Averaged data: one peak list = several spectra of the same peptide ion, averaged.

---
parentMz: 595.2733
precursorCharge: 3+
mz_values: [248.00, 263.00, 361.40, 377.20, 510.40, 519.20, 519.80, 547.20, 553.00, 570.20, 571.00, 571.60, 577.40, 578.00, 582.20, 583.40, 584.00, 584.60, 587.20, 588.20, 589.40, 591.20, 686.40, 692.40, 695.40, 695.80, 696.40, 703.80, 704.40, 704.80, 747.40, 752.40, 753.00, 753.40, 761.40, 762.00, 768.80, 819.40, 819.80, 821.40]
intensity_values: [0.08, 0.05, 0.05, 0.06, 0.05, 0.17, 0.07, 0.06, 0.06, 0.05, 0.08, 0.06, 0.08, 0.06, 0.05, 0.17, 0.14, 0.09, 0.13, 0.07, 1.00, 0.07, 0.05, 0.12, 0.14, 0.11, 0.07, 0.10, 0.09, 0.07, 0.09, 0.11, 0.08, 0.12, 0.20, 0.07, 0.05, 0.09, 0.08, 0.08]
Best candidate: DFNPLC[+57.0215]SEETTEITK
Match probability: 0.99
Elemental formula: C75H118N18O30S
Monoisotopic mass: 1782.7982 Da
Assigned peaks:
ion	m/z
y2	248.00
y3	361.40
y5	591.20
y6	692.40
y7	821.40
y9 2+	519.20
y12 2+	704.40
y13 2+	761.40
b2	263.00
b3	377.20
b5	587.20
b6	747.40
b13 2+	768.80
b14 2+	819.40
y12-H2O 2+	695.40
y13-H2O 2+	752.40
b5-NH3	570.20
p-H2O 3+	589.40

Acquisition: Organism(s): Danio rerio. Fragmentation was done with CID. Fragments were measured at unit resolution, so match them within 0.5 m/z.